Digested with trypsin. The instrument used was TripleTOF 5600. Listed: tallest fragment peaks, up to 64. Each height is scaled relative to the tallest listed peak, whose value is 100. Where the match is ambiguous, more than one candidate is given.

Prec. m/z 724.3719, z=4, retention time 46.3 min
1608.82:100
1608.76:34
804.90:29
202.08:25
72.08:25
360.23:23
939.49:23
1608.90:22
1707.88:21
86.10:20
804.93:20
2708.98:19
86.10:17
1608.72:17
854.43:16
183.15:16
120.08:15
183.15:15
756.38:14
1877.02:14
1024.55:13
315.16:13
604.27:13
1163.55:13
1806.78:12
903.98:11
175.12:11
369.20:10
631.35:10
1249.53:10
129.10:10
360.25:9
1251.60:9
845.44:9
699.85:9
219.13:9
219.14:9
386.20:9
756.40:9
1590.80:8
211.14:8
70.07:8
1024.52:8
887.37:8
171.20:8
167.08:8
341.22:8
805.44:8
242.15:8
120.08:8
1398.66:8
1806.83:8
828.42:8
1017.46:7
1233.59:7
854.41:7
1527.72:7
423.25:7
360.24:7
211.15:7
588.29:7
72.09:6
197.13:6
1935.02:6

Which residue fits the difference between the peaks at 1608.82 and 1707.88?
The residue matching the gap of 99.06 is valine (V), residue mass 99.07.

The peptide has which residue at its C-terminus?
Arginine [R].

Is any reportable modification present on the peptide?
None to report.

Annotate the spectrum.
[(175.12, "y1"), (360.23, "y3"), (631.35, "y5"), (1251.60, "y11"), (1398.66, "y12"), (699.85, "y12 2+"), (756.38, "y13 2+"), (1608.82, "y14"), (804.90, "y14 2+"), (1707.88, "y15"), (854.43, "y15 2+"), (903.98, "y16 2+"), (939.49, "y17 2+"), (1024.55, "y19 2+"), (202.08, "b2"), (386.20, "b4"), (588.29, "b6"), (1935.02, "b19"), (828.42, "y7-NH3"), (1163.55, "y10-NH3"), (1233.59, "y11-H2O"), (1590.80, "y14-H2O"), (845.44, "y15-H2O 2+"), (887.37, "b9-NH3"), (211.14, "internal-PL"), (242.15, "internal-GLA"), (70.07, "Imm-P"), (72.08, "Imm-V"), (86.10, "Imm-L/I"), (120.08, "Imm-F")]

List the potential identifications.
SNLAMAMQGLAVVPLFAGYDVDRDKGR (near certain, 99%)

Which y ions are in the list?
y1, y3, y5, y11, y12, y13, y14, y15, y16, y17 and y19.

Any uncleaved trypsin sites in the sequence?
missed=2; after R23 and K25.

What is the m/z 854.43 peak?
For m/z 854.43, the assignment is y15 2+: the last 15 residues (VPLFAGYDVDRDKGR), charge 2+.